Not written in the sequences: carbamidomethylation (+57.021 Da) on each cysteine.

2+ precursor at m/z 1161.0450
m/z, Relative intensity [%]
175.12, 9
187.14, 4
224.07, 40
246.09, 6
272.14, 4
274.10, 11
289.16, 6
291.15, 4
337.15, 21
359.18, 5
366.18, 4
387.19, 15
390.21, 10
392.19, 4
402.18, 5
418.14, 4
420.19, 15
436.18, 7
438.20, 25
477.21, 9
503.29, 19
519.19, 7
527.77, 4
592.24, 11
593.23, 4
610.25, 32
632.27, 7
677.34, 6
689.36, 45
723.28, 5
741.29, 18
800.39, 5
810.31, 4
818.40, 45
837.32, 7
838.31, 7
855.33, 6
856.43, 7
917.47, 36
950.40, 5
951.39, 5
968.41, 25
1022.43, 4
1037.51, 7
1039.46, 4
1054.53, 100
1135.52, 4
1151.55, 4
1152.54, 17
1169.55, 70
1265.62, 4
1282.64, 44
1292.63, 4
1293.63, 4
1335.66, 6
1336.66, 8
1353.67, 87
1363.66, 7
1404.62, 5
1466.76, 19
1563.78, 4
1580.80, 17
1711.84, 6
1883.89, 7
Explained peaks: -
Peptide: not identified
Neutral mass: 2320.075 Da

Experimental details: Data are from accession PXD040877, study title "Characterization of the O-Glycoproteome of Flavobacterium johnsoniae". Biological source: Flavobacterium johnsoniae UW101. The digest was prepared with trypsin. Spectra from Orbitrap Fusion Lumos.